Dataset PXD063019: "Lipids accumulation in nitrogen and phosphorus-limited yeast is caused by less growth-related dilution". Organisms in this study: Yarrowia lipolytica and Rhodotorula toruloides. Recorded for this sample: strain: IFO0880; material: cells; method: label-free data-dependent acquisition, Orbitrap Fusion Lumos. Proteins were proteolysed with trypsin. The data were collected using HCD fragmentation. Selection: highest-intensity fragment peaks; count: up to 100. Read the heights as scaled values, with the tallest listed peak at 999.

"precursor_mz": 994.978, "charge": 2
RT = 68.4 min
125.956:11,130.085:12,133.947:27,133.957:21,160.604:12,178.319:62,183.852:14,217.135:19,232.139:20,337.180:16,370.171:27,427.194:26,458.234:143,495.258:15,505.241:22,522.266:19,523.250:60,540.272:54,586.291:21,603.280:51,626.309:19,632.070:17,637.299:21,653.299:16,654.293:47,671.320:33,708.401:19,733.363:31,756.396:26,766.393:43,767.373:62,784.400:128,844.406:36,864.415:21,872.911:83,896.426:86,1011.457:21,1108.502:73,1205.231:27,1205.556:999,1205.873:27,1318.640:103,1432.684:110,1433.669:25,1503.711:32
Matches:
1. MLGPSANLPPDYFQPEGR 0.99
Modifications: none
Monoisotopic mass: 1987.9462 Da
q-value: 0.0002
Fragment annotation: 232.139 y2+, 458.234 y4+, 586.291 y5+, 733.363 y6+, 896.426 y7+, 1011.457 y8+, 1108.502 y9+, 1205.556 y10+, 603.280 y10++, 1318.640 y11+, 1432.684 y12+, 1503.711 y13+, 844.406 y15++, 872.911 y16++, 671.320 b7+, 784.400 b8+, 653.299 b7-H2O+, 654.293 b7-NH3+, 766.393 b8-H2O+, 767.373 b8-NH3+, 864.415 b9-NH3+, 217.135 a2+, 370.171 int. PSAN